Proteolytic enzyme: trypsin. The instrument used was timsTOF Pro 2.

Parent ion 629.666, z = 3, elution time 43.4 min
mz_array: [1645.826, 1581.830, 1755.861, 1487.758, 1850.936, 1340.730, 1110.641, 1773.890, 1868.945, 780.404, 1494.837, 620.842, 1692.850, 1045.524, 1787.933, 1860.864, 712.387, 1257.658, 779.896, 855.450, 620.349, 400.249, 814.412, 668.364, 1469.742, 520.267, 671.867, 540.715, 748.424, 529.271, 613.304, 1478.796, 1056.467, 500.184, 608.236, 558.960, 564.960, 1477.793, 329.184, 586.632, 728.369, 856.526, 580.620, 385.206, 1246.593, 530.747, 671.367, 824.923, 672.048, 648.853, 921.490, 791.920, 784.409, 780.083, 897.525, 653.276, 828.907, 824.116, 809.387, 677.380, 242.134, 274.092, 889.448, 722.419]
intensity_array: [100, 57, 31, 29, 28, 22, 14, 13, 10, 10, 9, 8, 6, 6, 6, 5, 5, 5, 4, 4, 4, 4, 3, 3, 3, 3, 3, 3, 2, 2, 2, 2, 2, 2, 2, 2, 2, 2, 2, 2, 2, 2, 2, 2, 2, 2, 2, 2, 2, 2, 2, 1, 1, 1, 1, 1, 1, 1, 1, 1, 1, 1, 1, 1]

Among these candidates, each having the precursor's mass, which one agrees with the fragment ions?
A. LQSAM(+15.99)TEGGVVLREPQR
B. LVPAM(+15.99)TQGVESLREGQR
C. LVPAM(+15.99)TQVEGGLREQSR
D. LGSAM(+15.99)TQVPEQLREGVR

A, LQSAM(+15.99)TEGGVVLREPQR. Match counts for b and y ions: 10 for A, 2 for B, 1 for C and 3 for D.

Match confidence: confident
Assignments: 329.184 = b(3), 529.271 = y(4), 620.349 = y(11)^2, 779.896 = y(14)^2, 814.412 = y(15)-18^2, 897.525 = y(7), 1110.641 = y(10), 1340.730 = y(12), 1469.742 = b(14)-18, 1487.758 = b(14), 1581.830 = y(15)-64, 1645.826 = y(15), 1755.861 = y(16)-18, 1773.890 = y(16)